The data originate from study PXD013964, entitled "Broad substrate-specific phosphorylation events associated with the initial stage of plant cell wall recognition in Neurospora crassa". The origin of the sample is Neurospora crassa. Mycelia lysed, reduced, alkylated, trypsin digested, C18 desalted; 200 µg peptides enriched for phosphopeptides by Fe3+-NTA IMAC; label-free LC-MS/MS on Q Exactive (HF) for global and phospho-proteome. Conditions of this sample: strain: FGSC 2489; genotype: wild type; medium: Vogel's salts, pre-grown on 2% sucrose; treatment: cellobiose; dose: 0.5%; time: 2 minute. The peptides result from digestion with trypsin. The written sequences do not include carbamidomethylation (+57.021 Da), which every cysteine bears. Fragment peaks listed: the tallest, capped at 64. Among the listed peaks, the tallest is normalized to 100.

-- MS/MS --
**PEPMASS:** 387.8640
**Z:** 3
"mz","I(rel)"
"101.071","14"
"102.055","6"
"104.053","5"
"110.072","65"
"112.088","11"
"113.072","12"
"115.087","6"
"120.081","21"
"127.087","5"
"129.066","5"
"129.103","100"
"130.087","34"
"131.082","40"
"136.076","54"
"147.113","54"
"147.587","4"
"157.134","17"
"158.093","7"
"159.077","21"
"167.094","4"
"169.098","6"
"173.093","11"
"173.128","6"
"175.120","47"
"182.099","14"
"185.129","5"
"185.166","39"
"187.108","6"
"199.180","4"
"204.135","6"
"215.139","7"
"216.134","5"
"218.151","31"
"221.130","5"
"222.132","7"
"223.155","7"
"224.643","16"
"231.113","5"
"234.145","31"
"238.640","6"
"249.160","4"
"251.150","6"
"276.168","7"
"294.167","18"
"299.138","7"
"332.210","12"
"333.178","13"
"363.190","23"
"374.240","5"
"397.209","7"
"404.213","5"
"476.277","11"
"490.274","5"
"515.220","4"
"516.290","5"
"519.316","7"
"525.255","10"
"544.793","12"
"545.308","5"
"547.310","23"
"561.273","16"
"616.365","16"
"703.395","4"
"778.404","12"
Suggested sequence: RHS[Phospho]LALADAK (confidence 0.99)
Modifications: phosphorylation on S3
Calculated mass: 1160.5703 Da
Precursor mass error: -0.1 ppm
Intensity explained: 42%
Cleavages seen: 5 of 9
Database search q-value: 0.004
Protein's organism: Neurospora crassa
Order not shown by the fragments: R1-H2, S3-L6
Assignments: 110.07 (Imm-H) | 112.09 (Imm-R-NH3) | 129.10 (y1-H2O+) | 130.09 (y1-NH3+) | 147.11 (y1+) | 147.59 (b2++) | 167.09 (y3++) | 182.10 (b3-H3PO4++) | 218.15 (y2+) | 238.64 (b4-H3PO4++) | 294.17 (b2+) | 333.18 (y3+) | 363.19 (b3-H3PO4+) | 404.21 (y4+) | 476.28 (b4-H3PO4+) | 547.31 (b5-H3PO4+)